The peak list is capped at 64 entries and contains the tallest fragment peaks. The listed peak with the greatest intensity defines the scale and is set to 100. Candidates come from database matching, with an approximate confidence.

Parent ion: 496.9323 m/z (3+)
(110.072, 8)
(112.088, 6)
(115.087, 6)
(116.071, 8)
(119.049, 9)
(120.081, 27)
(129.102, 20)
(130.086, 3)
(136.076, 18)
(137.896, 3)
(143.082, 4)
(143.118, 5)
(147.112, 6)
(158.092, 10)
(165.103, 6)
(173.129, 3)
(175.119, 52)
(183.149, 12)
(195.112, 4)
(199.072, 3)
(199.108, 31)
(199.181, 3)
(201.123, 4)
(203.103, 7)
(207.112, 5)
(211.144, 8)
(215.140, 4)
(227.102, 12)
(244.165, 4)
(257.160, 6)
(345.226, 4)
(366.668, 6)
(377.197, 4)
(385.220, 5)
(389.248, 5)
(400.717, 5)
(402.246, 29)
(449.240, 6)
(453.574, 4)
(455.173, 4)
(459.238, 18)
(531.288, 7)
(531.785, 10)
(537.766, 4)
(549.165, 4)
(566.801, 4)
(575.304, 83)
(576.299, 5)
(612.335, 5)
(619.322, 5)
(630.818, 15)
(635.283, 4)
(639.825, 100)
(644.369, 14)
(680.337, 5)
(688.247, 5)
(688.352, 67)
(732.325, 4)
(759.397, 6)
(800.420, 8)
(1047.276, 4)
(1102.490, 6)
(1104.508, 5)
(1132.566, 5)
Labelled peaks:
y1 +R	175.119
y3 +AV	345.226
y4 +G	402.246
y5 +E	531.288
y6 +L	644.369
y7 +D	759.397
y9^2 +FR	531.785
y10^2 +S	575.304
y11^2 +E	639.825
y12^2 +P	688.352
y12^3	459.238
b2 +LP	211.144
y1-NH3	158.092
y2-NH3	257.160
y4-NH3	385.220
y10-NH3	1132.566
y11-H2O^2	630.818
a2	183.149
PE-CO internal	199.108
PE internal	227.102
immonium R-NH3	112.088
immonium F	120.081
Shortlist:
* LPESFRDLEGAVR (confidence 99%)
Theoretical neutral mass: 1487.7732 Da
Precursor mass error: +1.2 ppm
Intensity explained: 69%
Backbone bonds with an ion: 10 of 12
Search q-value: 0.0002
Precursor neutral mass: 1487.775 Da

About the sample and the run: Proteins were digested with trypsin. Note that the data were acquired on Q Exactive with HCD fragmentation.